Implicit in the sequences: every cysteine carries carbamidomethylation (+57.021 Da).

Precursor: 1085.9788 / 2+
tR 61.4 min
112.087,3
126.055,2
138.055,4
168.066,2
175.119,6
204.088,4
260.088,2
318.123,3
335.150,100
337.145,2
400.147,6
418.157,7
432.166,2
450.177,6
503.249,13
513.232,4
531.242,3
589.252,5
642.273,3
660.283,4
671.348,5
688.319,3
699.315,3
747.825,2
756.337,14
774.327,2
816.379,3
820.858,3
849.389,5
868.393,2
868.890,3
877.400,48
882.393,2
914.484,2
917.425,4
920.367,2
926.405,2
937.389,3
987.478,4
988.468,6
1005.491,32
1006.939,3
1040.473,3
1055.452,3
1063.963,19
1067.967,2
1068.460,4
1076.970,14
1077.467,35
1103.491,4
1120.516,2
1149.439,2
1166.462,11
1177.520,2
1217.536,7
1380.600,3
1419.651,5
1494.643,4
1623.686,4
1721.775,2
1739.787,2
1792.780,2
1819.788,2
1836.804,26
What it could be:
#1 TGSGDIENYNDATQVRDCR | 99%
Mods: only the fixed ones; Molecular formula: C85H135N29O36S; Monoisotopic mass: 2169.9345 Da; Cleavages seen: 11 of 18; Precursor neutral mass: 2169.943 Da
Fragment matches: 175.119 -> y1; 335.150 -> y2; 450.177 -> y3; 1005.491 -> y8; 1120.516 -> y9; 699.315 -> y11^2+; 756.337 -> y12^2+; 820.858 -> y13^2+; 877.400 -> y14^2+; 1006.939 -> y17^2+; 418.157 -> b5; 531.242 -> b6; 660.283 -> b7; 774.327 -> b8; 937.389 -> b9; 1166.462 -> b11; 1721.775 -> b16; 1836.804 -> b17; 318.123 -> y2-17; 432.166 -> y3-18; 589.252 -> y4-17; 688.319 -> y5-17; 816.379 -> y6-17; 917.425 -> y7-17; 987.478 -> y8-18; 988.468 -> y8-17; 1103.491 -> y9-17; 1217.536 -> y10-17; 1380.600 -> y11-17; 1494.643 -> y12-17; 747.825 -> y12-17^2+; 1623.686 -> y13-17; 868.393 -> y14-18^2+; 868.890 -> y14-17^2+; 926.405 -> y15-17^2+; 400.147 -> b5-18; 513.232 -> b6-18; 642.273 -> b7-18; 920.367 -> b9-17; 1149.439 -> b11-17; 1819.788 -> b17-17; 503.249 -> a6; 1076.970 -> p-18^2+; 1077.467 -> p-17^2+; 260.088 -> internal SGD; 112.087 -> imm(R-17)

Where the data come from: Biological source: Homo sapiens. Experimental condition: material: stimulated saliva; extract: LysC and trypsin digest; method: nano-LC C18 reversed phase, Q Exactive HF, top12 DDA HCD. Proteins were digested with trypsin. Fragmented by HCD.